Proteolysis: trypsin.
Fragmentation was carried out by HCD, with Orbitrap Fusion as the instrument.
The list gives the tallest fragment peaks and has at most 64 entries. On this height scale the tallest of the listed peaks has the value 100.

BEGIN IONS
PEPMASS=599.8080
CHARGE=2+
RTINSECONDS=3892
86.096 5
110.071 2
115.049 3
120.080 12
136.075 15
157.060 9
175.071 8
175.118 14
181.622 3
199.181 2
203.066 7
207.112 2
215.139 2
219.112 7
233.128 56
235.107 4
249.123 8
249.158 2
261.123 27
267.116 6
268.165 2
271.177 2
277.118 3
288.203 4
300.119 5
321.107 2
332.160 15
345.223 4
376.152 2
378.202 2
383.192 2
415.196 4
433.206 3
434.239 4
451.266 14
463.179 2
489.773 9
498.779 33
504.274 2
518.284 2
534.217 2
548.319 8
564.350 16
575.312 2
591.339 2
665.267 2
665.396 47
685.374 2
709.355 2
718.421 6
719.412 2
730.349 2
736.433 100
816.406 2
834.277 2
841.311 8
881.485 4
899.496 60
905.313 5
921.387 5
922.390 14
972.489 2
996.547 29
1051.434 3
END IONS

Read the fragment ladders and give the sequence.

Since the precursor at m/z 599.8080 has charge 2+, its neutral mass is 1197.601 Da.

Reading the y ions from the C-terminus, with water plus a proton (19.018) as the start:
y1 175.118: +156.100 = R
y2 288.203: +113.085 = L/I
y3 451.266: +163.063 = Y
y4 564.350: +113.084 = L/I
y5 665.396: +101.046 = T
y6 736.433: +71.037 = A
y7 899.496: +163.063 = Y
y8 996.547: +97.051 = P
From the last y ion up to MH+: 202.06 = a gap that fits A + M, or C + V, or D + S (order open)

The b series is read from the N-terminus and starts from a proton (1.007):
b2 203.066: +202.059 = a gap that fits A + M, or C + V, or D + S (order open)
b3 300.119: +97.053 = P
b4 463.179: +163.060 = Y
b5 534.217: +71.038 = A

What the steps support is (202.059 Da)PYATLYLR; they leave the rest open. L = Leu or Ile.

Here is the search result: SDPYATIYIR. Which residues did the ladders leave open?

202.059: SD, 202.059 by calculation
The whole peptide comes to 1197.603 Da, against 1197.601 measured.

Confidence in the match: 0.99
Interpreted peaks: 175.118 = y1+, 288.203 = y2+, 451.266 = y3+, 564.350 = y4+, 665.396 = y5+, 736.433 = y6+, 899.496 = y7+, 996.547 = y8+, 498.779 = y8++, 203.066 = b2+, 300.119 = b3+, 463.179 = b4+, 534.217 = b5+, 271.177 = y2-NH3+, 434.239 = y3-NH3+, 718.421 = y6-H2O+, 719.412 = y6-NH3+, 881.485 = y7-H2O+, 489.773 = y8-H2O++, 175.071 = a2+, 207.112 = internal-YA-CO, 215.139 = internal-TI, 233.128 = internal-PY-CO, 235.107 = internal-YA, 261.123 = internal-PY, 332.160 = internal-PYA, 376.152 = internal-DPY, 378.202 = internal-TIY, 433.206 = internal-PYAT, 709.355 = internal-PYATIY, 86.096 = imm. L/I, 136.075 = imm. Y